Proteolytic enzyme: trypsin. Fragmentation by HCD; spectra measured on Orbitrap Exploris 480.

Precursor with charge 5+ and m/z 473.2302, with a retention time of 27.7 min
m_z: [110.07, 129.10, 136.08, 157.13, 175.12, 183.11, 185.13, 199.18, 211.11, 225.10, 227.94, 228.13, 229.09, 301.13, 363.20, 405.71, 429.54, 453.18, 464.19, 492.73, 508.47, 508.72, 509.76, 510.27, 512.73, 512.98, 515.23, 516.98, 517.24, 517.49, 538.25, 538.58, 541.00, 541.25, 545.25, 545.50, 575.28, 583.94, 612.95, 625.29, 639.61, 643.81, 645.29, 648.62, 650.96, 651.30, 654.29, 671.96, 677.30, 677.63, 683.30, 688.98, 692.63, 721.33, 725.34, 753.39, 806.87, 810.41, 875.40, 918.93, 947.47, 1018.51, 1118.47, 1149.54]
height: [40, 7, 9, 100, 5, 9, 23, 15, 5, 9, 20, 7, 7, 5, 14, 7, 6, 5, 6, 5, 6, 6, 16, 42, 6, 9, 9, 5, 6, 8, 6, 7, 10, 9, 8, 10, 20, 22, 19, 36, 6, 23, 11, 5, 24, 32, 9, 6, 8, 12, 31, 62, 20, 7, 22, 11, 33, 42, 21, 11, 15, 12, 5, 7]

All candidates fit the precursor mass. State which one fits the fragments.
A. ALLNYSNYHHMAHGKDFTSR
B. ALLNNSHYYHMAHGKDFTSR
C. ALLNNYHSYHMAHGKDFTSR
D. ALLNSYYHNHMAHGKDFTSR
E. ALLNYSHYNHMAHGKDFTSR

The answer is B. Compare the matched b and y ions: 17 for A, 23 for B, 20 for C, 17 for D and 17 for E.

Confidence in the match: confident
Peak annotations:
ion	m/z
H immonium	110.07
Y immonium	136.08
a2	157.13
y1	175.12
b2	185.13
internal SH	225.10
internal LN	228.13
internal NN	229.09
internal HY	301.13
y3	363.20
y7²⁺	405.71
y11³⁺	429.54
internal NNSH	453.18
internal HYY	464.19
y9²⁺	509.76
y4	510.27
y13³⁺	538.25
y13³⁺+i	538.58
y10²⁺	575.28
y14³⁺	583.94
y15³⁺	612.95
y5	625.29
y11²⁺	643.81
y16³⁺	650.96
y16³⁺+i	651.30
y17³⁺	688.98
y12²⁺	725.34
y6	753.39
y13²⁺	806.87
y7	810.41
y14²⁺	875.40
y8	947.47
y9	1018.51
y10	1149.54